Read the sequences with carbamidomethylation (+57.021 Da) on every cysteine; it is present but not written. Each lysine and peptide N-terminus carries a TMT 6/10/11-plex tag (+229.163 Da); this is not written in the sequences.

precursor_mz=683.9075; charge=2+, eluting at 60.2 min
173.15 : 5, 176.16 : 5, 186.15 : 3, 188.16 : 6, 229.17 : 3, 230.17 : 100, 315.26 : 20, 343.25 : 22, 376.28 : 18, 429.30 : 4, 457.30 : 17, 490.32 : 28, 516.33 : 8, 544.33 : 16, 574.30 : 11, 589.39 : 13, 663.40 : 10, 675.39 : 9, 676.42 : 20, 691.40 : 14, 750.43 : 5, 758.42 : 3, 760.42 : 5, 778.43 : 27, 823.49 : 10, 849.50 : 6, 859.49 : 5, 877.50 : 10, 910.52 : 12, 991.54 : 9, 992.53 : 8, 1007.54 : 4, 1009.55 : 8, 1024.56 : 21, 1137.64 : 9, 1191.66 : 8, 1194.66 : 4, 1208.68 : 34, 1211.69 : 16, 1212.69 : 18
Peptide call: LNSFSVNK
Conf.: 0.99
Calculated mass: 1365.8022 Da | Precursor error: -1.3 ppm | Explained intensity: 74% | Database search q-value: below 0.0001 | Organism: Drosophila melanogaster | Measured neutral mass: 1365.800 Da
Fragment assignments: {"230.17": "tag ion", "490.32": "y2", "778.43": "b5", "343.25": "b1", "1024.56": "y7", "315.26": "a1", "676.42": "y4", "376.28": "y1", "457.30": "b2", "544.33": "b3", "691.40": "b4", "589.39": "y3", "910.52": "y6", "663.40": "a4", "823.49": "y5", "877.50": "b6", "991.54": "b7", "675.39": "p-17(2+)", "516.33": "a3", "849.50": "a6", "750.43": "a5", "859.49": "b6-18", "760.42": "b5-18", "1007.54": "y7-17", "429.30": "a2"}

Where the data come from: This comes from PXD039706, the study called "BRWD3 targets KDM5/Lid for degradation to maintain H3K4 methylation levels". Sample: Drosophila melanogaster. Conditions of this sample: material: embryos; time: 18-24 h after egg laying; extract: anti-HA immunoprecipitation; mixed conditions: BRWD3-HA IP and Oregon-R control IP, 3 replicates each. The enzyme used for digestion was trypsin. Mass spectrometer: Orbitrap Fusion. Fragmentation method: HCD.